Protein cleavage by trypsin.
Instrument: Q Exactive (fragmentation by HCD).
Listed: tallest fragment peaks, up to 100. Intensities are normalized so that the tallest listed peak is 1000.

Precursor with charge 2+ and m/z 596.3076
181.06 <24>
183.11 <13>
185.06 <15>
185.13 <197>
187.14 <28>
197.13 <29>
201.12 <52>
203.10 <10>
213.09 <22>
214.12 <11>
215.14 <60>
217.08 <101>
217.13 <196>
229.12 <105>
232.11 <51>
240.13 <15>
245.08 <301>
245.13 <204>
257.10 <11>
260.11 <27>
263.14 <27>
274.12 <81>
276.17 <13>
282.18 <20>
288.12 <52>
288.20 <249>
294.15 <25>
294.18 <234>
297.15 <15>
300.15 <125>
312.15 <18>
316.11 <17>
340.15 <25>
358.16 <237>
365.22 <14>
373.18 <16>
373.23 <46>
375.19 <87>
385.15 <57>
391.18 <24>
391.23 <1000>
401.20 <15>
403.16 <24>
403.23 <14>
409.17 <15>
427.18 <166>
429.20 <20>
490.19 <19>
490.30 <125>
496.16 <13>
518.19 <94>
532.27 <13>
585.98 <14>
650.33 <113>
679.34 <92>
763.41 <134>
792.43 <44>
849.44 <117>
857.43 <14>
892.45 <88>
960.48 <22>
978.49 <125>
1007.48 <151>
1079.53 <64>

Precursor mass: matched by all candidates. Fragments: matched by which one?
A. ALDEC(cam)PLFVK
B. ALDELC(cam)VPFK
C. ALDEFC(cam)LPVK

Candidate B. b and y ions that find a matching peak: 6 for A, 10 for B and 6 for C.

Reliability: 0.99
Fragment annotation: b2+ = 185.13 | internal VP = 197.13 | internal LD-CO = 201.12 | internal DE-CO = 217.08 | internal PF-CO = 217.13 | internal LD = 229.12 | internal C(cam)V-CO = 232.11 | internal DE = 245.08 | internal PF = 245.13 | internal C(cam)V = 260.11 | internal LC(cam) = 274.12 | y2-H2O+ = 276.17 | y2+ = 294.18 | b3+ = 300.15 | internal LDE-H2O = 340.15 | internal LDE = 358.16 | internal ELC(cam)-H2O = 385.15 | y3+ = 391.23 | internal ELC(cam) = 403.16 | b4+ = 429.20 | y4+ = 490.30 | internal DELC(cam) = 518.19 | y5+ = 650.33 | y6+ = 763.41 | y7+ = 892.45 | y8+ = 1007.48
Likely co-fragmented peptide: ITEGLFEDLR/2 at m/z 596.81, with b2+ = 215.14 | y2+ = 288.20 | b4+ = 401.20 | y4+ = 532.27 | y7+ = 849.44 | y8+ = 978.49 | y9+ = 1079.53